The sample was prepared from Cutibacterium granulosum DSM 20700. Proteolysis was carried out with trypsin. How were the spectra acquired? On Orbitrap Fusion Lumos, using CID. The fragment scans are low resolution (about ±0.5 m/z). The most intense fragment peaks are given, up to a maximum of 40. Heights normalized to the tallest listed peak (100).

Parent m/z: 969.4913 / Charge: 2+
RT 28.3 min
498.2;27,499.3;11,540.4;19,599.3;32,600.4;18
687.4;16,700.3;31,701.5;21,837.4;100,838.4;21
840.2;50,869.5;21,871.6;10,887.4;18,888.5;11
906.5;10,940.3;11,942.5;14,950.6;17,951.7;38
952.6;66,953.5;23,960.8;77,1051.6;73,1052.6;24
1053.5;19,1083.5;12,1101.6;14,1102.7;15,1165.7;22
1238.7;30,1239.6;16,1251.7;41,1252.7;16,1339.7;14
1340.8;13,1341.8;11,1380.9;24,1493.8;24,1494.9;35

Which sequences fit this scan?
1) GSDGKLESITLHTTGHER	very strong

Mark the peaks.
498.2	y4
599.3	y5
700.3	y6
837.4	y7
950.6	y8
1051.6	y9
1251.7	y11
1493.8	y13
840.2	y15++
687.4	b7
887.4	b9
1101.6	b11
1238.7	b12
1339.7	b13
540.4	b6-H2O
869.5	b9-H2O
960.8	prec-H2O++
499.3	y4 M+1
838.4	y7 M+1
888.5	b9 M+1
1052.6	y9 M+1
1239.6	b12 M+1
1252.7	y11 M+1
1340.8	b13 M+1